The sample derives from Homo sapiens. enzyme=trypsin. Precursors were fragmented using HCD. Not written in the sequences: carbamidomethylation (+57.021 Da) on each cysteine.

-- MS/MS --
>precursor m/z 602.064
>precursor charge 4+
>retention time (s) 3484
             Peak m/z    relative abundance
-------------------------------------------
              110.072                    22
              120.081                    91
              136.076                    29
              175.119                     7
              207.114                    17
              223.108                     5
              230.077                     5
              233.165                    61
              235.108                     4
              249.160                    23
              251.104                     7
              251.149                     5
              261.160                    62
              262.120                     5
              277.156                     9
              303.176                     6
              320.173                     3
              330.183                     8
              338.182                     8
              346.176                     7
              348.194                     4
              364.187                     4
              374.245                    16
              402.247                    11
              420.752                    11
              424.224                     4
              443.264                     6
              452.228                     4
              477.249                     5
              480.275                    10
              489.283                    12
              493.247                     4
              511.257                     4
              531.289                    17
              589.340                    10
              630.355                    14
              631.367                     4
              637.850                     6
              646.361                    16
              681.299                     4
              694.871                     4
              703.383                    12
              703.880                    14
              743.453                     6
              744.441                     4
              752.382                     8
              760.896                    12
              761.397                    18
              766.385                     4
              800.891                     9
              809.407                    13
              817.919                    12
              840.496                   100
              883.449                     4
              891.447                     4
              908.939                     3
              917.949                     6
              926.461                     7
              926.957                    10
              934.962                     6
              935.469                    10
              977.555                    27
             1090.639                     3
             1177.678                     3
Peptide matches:
* LFLYSFNDNNSIHPLVEVQR, probability 99%
Mods: none
Backbone bonds with an ion: 17 of 19
Fragment matches:
y1	175.119
y2	303.176
y3	402.247
y4	531.289
y5	630.355
y7	840.496
y7++	420.752
y8	977.555
y8++	489.283
y9	1090.639
y10	1177.678
y10++	589.340
y11++	646.361
y12++	703.383
y13++	760.896
y14++	817.919
y15++	891.447
y16++	934.962
b2	261.160
b3	374.245
y8-H2O++	480.275
y11-NH3++	637.850
y12-NH3++	694.871
y13-NH3++	752.382
y14-NH3++	809.407
y16-NH3++	926.461
a2	233.165
SF-CO internal	207.114
YS-CO internal	223.108
ND internal	230.077
SF internal	235.108
LY-CO internal	249.160
YS internal	251.104
IH internal	251.149
FN internal	262.120
LY internal	277.156
SIH-H2O internal	320.173
SIH internal	338.182
LYS-H2O internal	346.176
LYS internal	364.187
FLY internal	424.224
NSIH internal	452.228
FLYS internal	511.257
imm(H)	110.072
imm(F)	120.081
imm(Y)	136.076
y12++ isotope	703.880
y13++ isotope	761.397
y16-NH3++ isotope	926.957
y16++ isotope	935.469